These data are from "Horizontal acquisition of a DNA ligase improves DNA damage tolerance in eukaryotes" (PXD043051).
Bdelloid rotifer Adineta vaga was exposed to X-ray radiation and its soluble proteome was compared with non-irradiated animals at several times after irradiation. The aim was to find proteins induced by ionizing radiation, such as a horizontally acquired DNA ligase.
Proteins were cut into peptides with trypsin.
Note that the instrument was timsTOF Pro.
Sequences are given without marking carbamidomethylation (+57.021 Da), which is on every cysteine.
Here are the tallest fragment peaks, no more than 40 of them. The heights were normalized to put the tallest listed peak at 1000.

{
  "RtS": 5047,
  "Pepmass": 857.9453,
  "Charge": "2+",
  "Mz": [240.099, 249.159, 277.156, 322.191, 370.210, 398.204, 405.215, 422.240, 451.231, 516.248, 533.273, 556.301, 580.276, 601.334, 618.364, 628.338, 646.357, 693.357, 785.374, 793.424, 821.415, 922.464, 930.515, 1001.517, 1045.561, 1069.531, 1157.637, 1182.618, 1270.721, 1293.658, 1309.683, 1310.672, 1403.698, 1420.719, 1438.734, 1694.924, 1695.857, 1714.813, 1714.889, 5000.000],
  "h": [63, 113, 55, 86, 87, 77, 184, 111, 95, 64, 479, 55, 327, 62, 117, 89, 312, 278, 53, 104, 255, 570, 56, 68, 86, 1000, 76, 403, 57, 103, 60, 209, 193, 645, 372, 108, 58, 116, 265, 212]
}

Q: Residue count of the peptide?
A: Length: 13 residues.

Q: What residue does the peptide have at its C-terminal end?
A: Arginine, written R.

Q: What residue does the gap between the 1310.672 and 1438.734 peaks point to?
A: Subtraction gives 128.062, which matches the residue mass of glutamine (Q) (128.059).

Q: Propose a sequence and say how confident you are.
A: {"YIQQIFTQLEEFR": "near certain"}

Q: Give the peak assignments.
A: [(322.191, "y2"), (451.231, "y3"), (580.276, "y4"), (693.357, "y5"), (821.415, "y6"), (922.464, "y7"), (1069.531, "y8"), (1182.618, "y9"), (1310.672, "y10"), (1438.734, "y11"), (277.156, "b2"), (405.215, "b3"), (533.273, "b4"), (646.357, "b5"), (793.424, "b6"), (1293.658, "y10-NH3"), (1420.719, "y11-H2O"), (516.248, "b4-NH3"), (249.159, "a2"), (618.364, "a5"), (1714.889, "precursor"), (370.210, "internal IQQ")]

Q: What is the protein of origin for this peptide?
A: RNA helicase aquarius (JYZ213_LOCUS38921, A0A815MLV2, Adineta steineri), residues 929 to 941; the same sequence is also encoded elsewhere (other genes: 5).